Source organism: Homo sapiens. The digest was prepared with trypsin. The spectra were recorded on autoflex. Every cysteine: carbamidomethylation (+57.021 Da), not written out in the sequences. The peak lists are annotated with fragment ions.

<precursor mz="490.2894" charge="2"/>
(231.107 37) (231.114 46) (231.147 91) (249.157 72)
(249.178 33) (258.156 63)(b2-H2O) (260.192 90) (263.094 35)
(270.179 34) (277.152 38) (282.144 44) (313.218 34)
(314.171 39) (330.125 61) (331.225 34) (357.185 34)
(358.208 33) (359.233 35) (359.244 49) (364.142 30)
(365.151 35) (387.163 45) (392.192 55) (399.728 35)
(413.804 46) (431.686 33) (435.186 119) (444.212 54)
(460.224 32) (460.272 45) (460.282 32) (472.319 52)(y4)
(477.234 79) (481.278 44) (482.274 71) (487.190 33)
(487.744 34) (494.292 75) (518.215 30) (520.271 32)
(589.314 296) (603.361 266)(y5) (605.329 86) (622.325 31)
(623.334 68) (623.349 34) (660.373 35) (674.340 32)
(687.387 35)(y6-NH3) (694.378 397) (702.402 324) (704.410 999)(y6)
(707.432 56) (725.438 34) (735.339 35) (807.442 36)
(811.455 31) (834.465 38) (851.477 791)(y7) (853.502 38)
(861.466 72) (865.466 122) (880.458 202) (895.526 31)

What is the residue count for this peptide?
Number of residues: 8.

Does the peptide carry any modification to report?
No, none to report.

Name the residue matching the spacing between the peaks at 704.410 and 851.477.
They sit 147.067 apart, and that matches phenylalanine (F) (residue mass 147.068).

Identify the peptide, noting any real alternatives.
KFTMLALR (prob. 99%)

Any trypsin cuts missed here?
1: after K1.